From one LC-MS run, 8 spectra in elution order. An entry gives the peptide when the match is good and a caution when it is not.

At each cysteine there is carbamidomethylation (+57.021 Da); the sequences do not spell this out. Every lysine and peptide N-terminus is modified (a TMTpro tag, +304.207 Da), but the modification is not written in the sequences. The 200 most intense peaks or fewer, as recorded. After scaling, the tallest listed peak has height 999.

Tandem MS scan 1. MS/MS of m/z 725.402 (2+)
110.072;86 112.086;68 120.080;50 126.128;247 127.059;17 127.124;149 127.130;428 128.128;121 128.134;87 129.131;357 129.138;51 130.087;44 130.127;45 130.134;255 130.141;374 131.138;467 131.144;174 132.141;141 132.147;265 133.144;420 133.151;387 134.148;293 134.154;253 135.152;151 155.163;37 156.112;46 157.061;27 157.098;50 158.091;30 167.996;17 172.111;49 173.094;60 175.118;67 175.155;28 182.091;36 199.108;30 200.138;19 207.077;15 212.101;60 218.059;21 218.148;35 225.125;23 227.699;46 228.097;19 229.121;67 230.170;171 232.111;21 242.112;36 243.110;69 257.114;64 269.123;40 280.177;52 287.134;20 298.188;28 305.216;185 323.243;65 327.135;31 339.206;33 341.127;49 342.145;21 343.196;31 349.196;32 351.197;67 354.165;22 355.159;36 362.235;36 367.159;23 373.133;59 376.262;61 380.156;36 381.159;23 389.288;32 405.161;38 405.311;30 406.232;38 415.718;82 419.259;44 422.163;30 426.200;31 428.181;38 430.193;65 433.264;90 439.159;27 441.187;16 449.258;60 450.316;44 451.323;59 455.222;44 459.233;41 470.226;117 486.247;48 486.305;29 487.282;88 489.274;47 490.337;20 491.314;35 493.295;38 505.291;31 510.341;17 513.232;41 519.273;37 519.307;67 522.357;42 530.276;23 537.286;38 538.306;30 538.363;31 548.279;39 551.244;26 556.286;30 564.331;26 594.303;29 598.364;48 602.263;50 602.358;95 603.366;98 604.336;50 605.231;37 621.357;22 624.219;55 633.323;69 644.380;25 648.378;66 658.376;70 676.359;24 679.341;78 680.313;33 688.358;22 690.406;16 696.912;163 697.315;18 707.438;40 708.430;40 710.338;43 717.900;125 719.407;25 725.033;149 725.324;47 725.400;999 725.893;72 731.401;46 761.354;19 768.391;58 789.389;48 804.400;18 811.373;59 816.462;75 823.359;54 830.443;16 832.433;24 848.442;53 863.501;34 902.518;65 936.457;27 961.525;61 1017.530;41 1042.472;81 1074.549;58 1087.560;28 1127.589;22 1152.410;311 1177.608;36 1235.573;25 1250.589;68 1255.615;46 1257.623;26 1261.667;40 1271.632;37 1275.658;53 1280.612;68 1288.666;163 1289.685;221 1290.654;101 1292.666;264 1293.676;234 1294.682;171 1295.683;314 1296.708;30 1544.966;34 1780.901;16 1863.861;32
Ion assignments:
* 175.118 = y1
* 489.274 = y4
* 602.358 = y5
* 731.401 = y6
* 1017.530 = y9
* 1074.549 = y10
* 848.442 = b6
* 961.525 = b7
* 158.091 = y1-NH3
* 725.400 = precursor 2+
* 112.086 = imm. R-NH3
* 305.216 = cleaved tag
* 126.128 = reporter ion
* 127.124 = reporter ion
* 127.130 = reporter ion
* 128.128 = reporter ion
* 128.134 = reporter ion
* 129.131 = reporter ion
* 129.138 = reporter ion
* 130.127 = reporter ion
* 130.134 = reporter ion
* 130.141 = reporter ion
* 131.138 = reporter ion
* 131.144 = reporter ion
* 132.141 = reporter ion
* 132.147 = reporter ion
* 133.144 = reporter ion
* 133.151 = reporter ion
* 134.148 = reporter ion
* 134.154 = reporter ion
* 135.152 = reporter ion
Best hit: AGGQTEINSLR
Confidence: 0.90
Modified residues: only the fixed ones
Intensity explained: 44%
Backbone bonds with an ion: 6 of 10

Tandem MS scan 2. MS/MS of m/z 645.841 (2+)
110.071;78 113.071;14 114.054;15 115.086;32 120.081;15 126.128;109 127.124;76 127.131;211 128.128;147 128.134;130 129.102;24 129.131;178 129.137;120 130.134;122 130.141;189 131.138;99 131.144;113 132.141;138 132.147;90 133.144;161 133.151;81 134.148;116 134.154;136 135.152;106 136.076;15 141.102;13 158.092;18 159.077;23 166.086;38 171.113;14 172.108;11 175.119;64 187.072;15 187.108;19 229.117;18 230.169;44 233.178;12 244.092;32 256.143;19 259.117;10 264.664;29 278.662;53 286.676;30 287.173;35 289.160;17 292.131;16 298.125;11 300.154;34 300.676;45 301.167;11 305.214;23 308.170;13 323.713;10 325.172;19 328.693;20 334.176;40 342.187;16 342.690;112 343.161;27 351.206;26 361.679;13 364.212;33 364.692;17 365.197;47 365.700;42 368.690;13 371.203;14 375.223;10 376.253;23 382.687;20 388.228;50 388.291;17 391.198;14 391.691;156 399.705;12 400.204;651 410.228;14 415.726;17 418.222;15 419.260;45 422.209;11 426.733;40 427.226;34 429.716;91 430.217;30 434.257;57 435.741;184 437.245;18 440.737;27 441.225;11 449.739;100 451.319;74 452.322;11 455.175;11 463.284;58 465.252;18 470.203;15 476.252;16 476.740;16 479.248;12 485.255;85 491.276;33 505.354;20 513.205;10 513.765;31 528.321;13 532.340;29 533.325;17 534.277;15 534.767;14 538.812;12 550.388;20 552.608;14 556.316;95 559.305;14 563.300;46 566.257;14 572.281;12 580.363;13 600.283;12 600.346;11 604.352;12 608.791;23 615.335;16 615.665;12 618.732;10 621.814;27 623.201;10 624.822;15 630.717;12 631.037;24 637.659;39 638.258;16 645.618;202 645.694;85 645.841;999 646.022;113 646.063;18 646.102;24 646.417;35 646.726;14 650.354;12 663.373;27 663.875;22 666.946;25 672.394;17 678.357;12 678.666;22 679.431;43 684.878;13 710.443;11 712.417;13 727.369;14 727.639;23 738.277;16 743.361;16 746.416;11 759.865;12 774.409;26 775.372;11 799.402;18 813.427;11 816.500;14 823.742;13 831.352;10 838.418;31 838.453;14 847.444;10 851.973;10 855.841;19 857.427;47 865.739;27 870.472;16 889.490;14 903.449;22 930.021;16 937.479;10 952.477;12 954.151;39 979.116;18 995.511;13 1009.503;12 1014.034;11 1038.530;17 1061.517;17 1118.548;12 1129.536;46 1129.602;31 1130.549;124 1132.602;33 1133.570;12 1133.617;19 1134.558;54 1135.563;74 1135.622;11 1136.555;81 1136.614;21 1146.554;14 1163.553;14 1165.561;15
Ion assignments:
* 175.119 = y1
* 289.160 = y3
* 388.228 = y4
* 857.427 = y8
* 434.257 = b1
* 491.276 = b2
* 774.409 = b4
* 903.449 = b5
* 158.092 = y1-NH3
* 371.203 = y4-NH3
* 463.284 = a2
* 746.416 = a4
* 645.841 = precursor 2+
* 305.214 = cleaved tag
* 126.128 = reporter ion
* 127.124 = reporter ion
* 127.131 = reporter ion
* 128.128 = reporter ion
* 128.134 = reporter ion
* 129.131 = reporter ion
* 129.137 = reporter ion
* 130.134 = reporter ion
* 130.141 = reporter ion
* 131.138 = reporter ion
* 131.144 = reporter ion
* 132.141 = reporter ion
* 132.147 = reporter ion
* 133.144 = reporter ion
* 133.151 = reporter ion
* 134.148 = reporter ion
* 134.154 = reporter ion
* 135.152 = reporter ion
Best hit: EGPWEVGGR
Confidence: 0.90
Modified residues: only the fixed ones
Intensity explained: 41%
Backbone bonds with an ion: 6 of 8

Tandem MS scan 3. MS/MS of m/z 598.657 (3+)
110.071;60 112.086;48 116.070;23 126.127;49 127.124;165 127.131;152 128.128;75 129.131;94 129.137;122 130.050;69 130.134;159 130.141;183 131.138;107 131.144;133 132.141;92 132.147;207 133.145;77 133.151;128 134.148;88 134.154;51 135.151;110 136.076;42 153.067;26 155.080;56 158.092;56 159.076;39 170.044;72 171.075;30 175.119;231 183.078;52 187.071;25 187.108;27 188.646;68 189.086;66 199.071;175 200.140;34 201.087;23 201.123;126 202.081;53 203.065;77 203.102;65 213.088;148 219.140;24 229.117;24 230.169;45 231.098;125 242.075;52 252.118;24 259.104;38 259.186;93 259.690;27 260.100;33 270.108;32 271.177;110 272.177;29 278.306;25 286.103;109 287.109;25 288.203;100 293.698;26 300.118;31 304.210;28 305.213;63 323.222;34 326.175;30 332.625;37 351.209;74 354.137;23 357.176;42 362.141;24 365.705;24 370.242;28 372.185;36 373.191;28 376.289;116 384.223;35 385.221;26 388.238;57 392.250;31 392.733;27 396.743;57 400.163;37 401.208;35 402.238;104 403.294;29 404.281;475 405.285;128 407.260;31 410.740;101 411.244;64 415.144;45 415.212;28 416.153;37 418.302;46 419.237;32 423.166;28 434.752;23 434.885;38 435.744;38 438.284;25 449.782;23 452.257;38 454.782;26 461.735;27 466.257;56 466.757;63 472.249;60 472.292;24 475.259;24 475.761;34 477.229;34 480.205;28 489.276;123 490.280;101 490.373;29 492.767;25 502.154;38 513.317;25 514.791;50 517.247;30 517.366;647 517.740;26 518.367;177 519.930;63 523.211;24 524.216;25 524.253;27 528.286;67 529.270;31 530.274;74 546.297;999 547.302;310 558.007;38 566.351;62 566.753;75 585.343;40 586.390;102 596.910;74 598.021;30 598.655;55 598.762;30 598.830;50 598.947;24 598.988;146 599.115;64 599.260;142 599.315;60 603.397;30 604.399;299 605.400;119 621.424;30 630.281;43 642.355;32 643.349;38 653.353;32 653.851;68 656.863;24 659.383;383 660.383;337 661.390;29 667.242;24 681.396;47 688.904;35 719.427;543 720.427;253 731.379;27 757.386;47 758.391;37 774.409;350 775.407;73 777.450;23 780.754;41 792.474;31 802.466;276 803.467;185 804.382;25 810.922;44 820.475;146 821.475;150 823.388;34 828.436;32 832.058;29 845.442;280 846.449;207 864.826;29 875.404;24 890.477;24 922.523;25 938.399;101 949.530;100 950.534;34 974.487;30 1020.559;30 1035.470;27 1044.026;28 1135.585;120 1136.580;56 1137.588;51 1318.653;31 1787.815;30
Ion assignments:
* 175.119 = y1
* 288.203 = y2
* 402.238 = y3
* 489.276 = y4
* 546.297 = y5
* 659.383 = y6
* 774.409 = y7
* 845.442 = y8
* 974.487 = y9
* 404.281 = b1
* 517.366 = b2
* 604.399 = b3
* 719.427 = b4
* 820.475 = b5
* 949.530 = b6
* 1020.559 = b7
* 1135.585 = b8
* 158.092 = y1-NH3
* 271.177 = y2-NH3
* 385.221 = y3-NH3
* 472.249 = y4-NH3
* 528.286 = y5-H2O
* 529.270 = y5-NH3
* 642.355 = y6-NH3
* 757.386 = y7-NH3
* 586.390 = b3-H2O
* 802.466 = b5-H2O
* 376.289 = a1
* 792.474 = a5
* 598.655 = precursor 3+
* 159.076 = int. AD-CO
* 183.078 = int. EA-H2O
* 187.071 = int. AD
* 201.087 = int. EA
* 201.123 = int. IS
* 202.081 = int. SN
* 203.065 = int. SD
* 203.102 = int. TE-CO
* 213.088 = int. TE-H2O
* 229.117 = int. DI
* 231.098 = int. TE
* 259.104 = int. GSN
* 357.176 = int. ADIG
* 372.185 = int. IGSN
* 112.086 = imm. R-NH3
* 305.213 = cleaved tag
* 126.127 = reporter ion
* 127.124 = reporter ion
* 127.131 = reporter ion
* 128.128 = reporter ion
* 129.131 = reporter ion
* 129.137 = reporter ion
* 130.134 = reporter ion
* 130.141 = reporter ion
* 131.138 = reporter ion
* 131.144 = reporter ion
* 132.141 = reporter ion
* 132.147 = reporter ion
* 133.145 = reporter ion
* 133.151 = reporter ion
* 134.148 = reporter ion
* 134.154 = reporter ion
* 135.151 = reporter ion
* 405.285 = b1 M+1
* 518.367 = b2 M+1
* 547.302 = y5 M+1
* 605.400 = b3 M+1
* 660.383 = y6 M+1
* 661.390 = y6 M+2
* 720.427 = b4 M+1
* 758.391 = y7-NH3 M+1
* 775.407 = y7 M+1
* 803.467 = b5-H2O M+1
* 821.475 = b5 M+1
* 846.449 = y8 M+1
* 950.534 = b6 M+1
* 1136.580 = b8 M+1
* 1137.588 = b8 M+2
Best hit: VISDTEADIGSNLR
Confidence: 0.99
Modified residues: only the fixed ones
Intensity explained: 68%
Backbone bonds with an ion: 13 of 13

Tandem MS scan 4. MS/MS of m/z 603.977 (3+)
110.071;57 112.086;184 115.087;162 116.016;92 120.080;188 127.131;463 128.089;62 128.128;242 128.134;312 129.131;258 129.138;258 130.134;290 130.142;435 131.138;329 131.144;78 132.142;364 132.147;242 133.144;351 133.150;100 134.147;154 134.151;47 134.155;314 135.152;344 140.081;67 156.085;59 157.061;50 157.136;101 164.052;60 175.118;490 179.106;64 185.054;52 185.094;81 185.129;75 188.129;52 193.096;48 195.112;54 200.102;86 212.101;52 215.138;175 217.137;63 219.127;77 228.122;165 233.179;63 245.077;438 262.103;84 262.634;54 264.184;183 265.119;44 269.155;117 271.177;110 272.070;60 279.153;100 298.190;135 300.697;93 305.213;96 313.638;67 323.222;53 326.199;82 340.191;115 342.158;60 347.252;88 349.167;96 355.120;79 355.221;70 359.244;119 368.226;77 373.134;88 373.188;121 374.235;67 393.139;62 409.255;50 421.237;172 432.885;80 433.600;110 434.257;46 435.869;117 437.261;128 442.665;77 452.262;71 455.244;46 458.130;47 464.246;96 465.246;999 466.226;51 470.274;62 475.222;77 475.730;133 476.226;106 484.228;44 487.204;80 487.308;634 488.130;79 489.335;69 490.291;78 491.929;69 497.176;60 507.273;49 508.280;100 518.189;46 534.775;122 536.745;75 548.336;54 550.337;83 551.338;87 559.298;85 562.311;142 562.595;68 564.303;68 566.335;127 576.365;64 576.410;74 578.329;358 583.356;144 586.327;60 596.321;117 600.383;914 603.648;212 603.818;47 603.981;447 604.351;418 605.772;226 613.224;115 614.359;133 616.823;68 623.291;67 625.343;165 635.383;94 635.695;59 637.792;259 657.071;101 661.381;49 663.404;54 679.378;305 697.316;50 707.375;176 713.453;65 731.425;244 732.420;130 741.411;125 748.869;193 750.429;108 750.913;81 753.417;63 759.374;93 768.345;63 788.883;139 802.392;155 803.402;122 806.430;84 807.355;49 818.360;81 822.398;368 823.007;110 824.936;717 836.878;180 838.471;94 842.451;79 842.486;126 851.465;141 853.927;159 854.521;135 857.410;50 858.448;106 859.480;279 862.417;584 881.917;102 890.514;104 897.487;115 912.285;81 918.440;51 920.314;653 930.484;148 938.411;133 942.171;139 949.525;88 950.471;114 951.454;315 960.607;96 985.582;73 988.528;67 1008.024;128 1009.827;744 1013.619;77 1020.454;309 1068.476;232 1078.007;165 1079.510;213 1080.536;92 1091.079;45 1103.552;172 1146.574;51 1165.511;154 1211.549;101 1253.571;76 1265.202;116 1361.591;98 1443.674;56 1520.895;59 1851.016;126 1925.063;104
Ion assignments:
* 175.118 = y1
* 359.244 = y3
* 487.308 = y4
* 600.383 = y5
* 300.697 = y5 2+
* 731.425 = y6
* 859.480 = y7
* 988.528 = y8
* 1103.552 = y9
* 465.246 = b1
* 578.329 = b2
* 707.375 = b3
* 822.398 = b4
* 951.454 = b5
* 1079.510 = b6
* 271.177 = y2-NH3
* 470.274 = y4-NH3
* 583.356 = y5-NH3
* 842.451 = y7-NH3
* 550.337 = a2
* 679.378 = a3
* 603.981 = precursor 3+
* 373.134 = int. DEQ
* 487.204 = int. LEDE
* 112.086 = imm. R-NH3
* 305.213 = cleaved tag
* 127.131 = reporter ion
* 128.128 = reporter ion
* 128.134 = reporter ion
* 129.131 = reporter ion
* 129.138 = reporter ion
* 130.134 = reporter ion
* 130.142 = reporter ion
* 131.138 = reporter ion
* 131.144 = reporter ion
* 132.142 = reporter ion
* 132.147 = reporter ion
* 133.144 = reporter ion
* 133.150 = reporter ion
* 134.147 = reporter ion
* 134.151 = reporter ion
* 134.155 = reporter ion
* 135.152 = reporter ion
Best hit: CLEDEQMLQAIR
Confidence: 0.99
Modified residues: only the fixed ones
Intensity explained: 39%
Backbone bonds with an ion: 10 of 11

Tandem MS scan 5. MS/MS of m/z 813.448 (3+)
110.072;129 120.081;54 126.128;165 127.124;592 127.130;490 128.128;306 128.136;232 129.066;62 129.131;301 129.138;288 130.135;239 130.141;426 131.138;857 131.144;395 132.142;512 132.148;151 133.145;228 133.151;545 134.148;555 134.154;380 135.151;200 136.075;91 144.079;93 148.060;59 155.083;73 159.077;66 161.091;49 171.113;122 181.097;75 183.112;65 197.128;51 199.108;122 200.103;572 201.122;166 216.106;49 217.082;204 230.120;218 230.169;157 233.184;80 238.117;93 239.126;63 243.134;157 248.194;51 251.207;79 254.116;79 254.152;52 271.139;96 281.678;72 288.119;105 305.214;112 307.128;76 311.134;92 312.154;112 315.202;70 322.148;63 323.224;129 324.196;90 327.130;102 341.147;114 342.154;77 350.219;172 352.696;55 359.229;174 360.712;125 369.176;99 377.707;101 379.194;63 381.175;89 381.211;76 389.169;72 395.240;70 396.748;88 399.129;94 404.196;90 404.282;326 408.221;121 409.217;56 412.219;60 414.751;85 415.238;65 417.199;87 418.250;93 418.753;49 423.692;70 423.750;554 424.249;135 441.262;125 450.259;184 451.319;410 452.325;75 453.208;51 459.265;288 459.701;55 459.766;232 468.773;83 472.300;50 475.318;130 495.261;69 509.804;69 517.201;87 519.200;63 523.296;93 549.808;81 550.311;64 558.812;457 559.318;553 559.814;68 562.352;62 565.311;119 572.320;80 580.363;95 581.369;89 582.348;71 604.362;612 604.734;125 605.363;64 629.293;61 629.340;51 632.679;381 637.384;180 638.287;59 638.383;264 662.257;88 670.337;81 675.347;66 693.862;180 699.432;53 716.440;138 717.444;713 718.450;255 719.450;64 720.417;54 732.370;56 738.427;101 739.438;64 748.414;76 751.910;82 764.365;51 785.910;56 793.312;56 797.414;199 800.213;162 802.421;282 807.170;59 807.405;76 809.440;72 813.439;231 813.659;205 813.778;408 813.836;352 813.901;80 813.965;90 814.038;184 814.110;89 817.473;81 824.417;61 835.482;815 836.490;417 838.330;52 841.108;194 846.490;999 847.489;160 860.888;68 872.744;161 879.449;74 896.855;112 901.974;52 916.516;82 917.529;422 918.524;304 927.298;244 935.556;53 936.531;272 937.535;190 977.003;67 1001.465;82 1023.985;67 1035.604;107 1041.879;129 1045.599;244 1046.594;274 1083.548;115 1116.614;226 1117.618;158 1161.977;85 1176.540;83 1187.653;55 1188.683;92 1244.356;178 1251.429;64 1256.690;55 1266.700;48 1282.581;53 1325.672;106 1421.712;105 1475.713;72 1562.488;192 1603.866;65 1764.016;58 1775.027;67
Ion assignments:
* 451.319 = y1
* 580.363 = y2
* 637.384 = y3
* 738.427 = y4
* 835.482 = y5
* 418.250 = y5 2+
* 936.531 = y6
* 468.773 = y6 2+
* 1035.604 = y7
* 404.282 = b1
* 475.318 = b2
* 604.362 = b3
* 717.444 = b4
* 846.490 = b5
* 917.529 = b6
* 1045.599 = b7
* 1116.614 = b8
* 1187.653 = b9
* 1603.866 = b13
* 562.352 = y2-H2O
* 281.678 = y2-H2O 2+
* 720.417 = y4-H2O
* 360.712 = y4-H2O 2+
* 817.473 = y5-H2O
* 699.432 = b4-H2O
* 1256.690 = b10-H2O
* 271.139 = int. AQA
* 288.119 = int. ASE
* 417.199 = int. SEVT
* 305.214 = cleaved tag
* 126.128 = reporter ion
* 127.124 = reporter ion
* 127.130 = reporter ion
* 128.128 = reporter ion
* 128.136 = reporter ion
* 129.131 = reporter ion
* 129.138 = reporter ion
* 130.135 = reporter ion
* 130.141 = reporter ion
* 131.138 = reporter ion
* 131.144 = reporter ion
* 132.142 = reporter ion
* 132.148 = reporter ion
* 133.145 = reporter ion
* 133.151 = reporter ion
* 134.148 = reporter ion
* 134.154 = reporter ion
* 135.151 = reporter ion
* 418.753 = y5 2+ M+1
* 452.325 = y1 M+1
* 605.363 = b3 M+1
* 718.450 = b4 M+1
* 719.450 = b4 M+2
* 836.490 = y5 M+1
* 847.489 = b5 M+1
* 918.524 = b6 M+1
* 937.535 = y6 M+1
* 1046.594 = b7 M+1
* 1117.618 = b8 M+1
Best hit: VAELEAQAASEVTPTGEK
Confidence: 0.99
Modified residues: only the fixed ones
Intensity explained: 49%
Backbone bonds with an ion: 16 of 17

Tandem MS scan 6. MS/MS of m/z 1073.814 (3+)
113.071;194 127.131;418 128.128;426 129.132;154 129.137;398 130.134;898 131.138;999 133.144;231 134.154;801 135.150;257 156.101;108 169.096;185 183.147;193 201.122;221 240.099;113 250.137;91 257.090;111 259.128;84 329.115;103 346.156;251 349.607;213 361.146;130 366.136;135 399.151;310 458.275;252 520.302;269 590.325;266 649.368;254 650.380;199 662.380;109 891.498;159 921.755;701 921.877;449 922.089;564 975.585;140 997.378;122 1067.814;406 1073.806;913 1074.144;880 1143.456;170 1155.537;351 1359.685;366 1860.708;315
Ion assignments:
* 1143.456 = y10
* 1860.708 = y17
* 520.302 = b2
* 662.380 = b4
* 1359.685 = b10
* 921.877 = y17-H2O 2+
* 1067.814 = precursor-H2O 3+
* 1073.806 = precursor 3+
* 399.151 = int. DPAD
* 127.131 = reporter ion
* 128.128 = reporter ion
* 129.132 = reporter ion
* 129.137 = reporter ion
* 130.134 = reporter ion
* 131.138 = reporter ion
* 133.144 = reporter ion
* 134.154 = reporter ion
* 135.150 = reporter ion
* 1074.144 = precursor 3+ M+1
Best hit: QSAALDPADWPDGSYPTFDGSSNCNSR
Confidence: 0.60
Other possibilities: another sequence or form, 0.40

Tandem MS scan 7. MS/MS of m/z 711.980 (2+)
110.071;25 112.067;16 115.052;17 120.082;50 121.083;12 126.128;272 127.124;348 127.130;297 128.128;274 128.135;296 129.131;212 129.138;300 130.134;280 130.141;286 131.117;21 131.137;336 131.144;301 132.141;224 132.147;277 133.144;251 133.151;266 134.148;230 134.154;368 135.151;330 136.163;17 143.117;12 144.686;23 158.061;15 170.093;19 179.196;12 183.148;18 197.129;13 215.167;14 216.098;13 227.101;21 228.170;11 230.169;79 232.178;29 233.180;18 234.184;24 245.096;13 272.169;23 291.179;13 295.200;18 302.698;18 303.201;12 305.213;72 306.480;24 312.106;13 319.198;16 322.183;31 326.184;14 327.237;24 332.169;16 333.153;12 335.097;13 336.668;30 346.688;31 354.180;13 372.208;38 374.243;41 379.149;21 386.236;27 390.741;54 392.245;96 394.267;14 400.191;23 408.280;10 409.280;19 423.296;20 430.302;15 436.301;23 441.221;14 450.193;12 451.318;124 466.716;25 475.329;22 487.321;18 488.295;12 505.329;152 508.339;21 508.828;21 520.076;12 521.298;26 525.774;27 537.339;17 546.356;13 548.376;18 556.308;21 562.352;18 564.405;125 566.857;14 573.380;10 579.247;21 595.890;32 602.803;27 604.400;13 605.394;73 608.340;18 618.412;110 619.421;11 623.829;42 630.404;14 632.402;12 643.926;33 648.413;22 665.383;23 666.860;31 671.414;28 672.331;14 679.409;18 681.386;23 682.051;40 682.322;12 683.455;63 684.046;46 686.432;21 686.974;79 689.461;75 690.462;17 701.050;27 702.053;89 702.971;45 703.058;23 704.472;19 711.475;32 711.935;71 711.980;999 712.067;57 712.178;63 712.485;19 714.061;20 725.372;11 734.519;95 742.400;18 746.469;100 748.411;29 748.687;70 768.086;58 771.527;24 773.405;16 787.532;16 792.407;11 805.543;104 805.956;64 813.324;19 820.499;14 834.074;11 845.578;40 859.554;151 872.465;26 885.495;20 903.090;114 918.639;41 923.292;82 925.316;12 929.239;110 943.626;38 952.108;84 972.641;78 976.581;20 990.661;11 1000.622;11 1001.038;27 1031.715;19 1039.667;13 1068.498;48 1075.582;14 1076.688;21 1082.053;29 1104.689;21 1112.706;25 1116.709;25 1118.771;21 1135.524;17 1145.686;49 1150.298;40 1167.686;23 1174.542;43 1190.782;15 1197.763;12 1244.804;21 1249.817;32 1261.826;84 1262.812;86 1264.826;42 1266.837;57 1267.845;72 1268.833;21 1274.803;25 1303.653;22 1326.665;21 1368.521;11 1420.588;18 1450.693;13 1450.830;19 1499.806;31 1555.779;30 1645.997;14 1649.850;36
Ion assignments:
* 451.318 = y1
* 564.405 = y2
* 805.543 = y5
* 918.639 = y6
* 1031.715 = y7
* 392.245 = b1
* 505.329 = b2
* 618.412 = b3
* 746.469 = b5
* 859.554 = b6
* 972.641 = b7
* 487.321 = b2-H2O
* 702.971 = precursor-H2O 2+
* 711.980 = precursor 2+
* 305.213 = cleaved tag
* 126.128 = reporter ion
* 127.124 = reporter ion
* 127.130 = reporter ion
* 128.128 = reporter ion
* 128.135 = reporter ion
* 129.131 = reporter ion
* 129.138 = reporter ion
* 130.134 = reporter ion
* 130.141 = reporter ion
* 131.137 = reporter ion
* 131.144 = reporter ion
* 132.141 = reporter ion
* 132.147 = reporter ion
* 133.144 = reporter ion
* 133.151 = reporter ion
* 134.148 = reporter ion
* 134.154 = reporter ion
* 135.151 = reporter ion
* 619.421 = b3 M+1
* 712.485 = precursor 2+ M+1
Best hit: SLLAGLLK
Confidence: 0.98
Modified residues: only the fixed ones
Intensity explained: 61%
Backbone bonds with an ion: 6 of 7

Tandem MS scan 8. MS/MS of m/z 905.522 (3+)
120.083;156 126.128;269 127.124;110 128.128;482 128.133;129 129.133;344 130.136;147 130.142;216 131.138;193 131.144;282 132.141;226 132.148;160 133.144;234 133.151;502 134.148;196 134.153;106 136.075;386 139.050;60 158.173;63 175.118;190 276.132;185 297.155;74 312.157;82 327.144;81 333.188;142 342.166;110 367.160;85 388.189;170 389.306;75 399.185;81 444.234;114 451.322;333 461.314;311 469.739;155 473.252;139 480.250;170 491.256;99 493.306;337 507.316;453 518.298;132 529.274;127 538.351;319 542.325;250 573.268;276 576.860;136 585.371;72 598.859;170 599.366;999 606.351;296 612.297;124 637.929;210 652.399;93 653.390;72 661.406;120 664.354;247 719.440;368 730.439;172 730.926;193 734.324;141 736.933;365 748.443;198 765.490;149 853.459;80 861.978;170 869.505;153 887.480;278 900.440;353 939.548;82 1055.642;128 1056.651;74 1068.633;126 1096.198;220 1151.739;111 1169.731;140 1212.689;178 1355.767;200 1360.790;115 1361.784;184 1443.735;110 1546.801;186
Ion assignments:
* 451.322 = y1
* 538.351 = y2
* 652.399 = y3
* 765.490 = y4
* 461.314 = b1
* 507.316 = b6 2+
* 599.366 = b8 2+
* 1360.790 = b9
* 861.978 = b12 2+
* 748.443 = y4-NH3
* 853.459 = b12-NH3 2+
* 120.083 = imm. F
* 136.075 = imm. Y
* 126.128 = reporter ion
* 127.124 = reporter ion
* 128.128 = reporter ion
* 128.133 = reporter ion
* 129.133 = reporter ion
* 130.136 = reporter ion
* 130.142 = reporter ion
* 131.138 = reporter ion
* 131.144 = reporter ion
* 132.141 = reporter ion
* 132.148 = reporter ion
* 133.144 = reporter ion
* 133.151 = reporter ion
* 134.148 = reporter ion
* 134.153 = reporter ion
* 1361.784 = b9 M+1
Best hit: RPVVEQALYQFSNLLNSK
Confidence: 0.99
Modified residues: only the fixed ones
Intensity explained: 48%
Backbone bonds with an ion: 9 of 17

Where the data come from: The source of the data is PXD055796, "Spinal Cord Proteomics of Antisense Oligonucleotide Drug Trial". The origin of the sample is Homo sapiens. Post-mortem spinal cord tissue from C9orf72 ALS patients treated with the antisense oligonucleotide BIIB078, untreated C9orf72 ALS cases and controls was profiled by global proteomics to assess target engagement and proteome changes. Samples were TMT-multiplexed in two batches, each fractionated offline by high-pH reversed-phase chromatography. Digestion enzyme: trypsin. The mass spectrometer used was Orbitrap Astral, with HCD as the fragmentation method.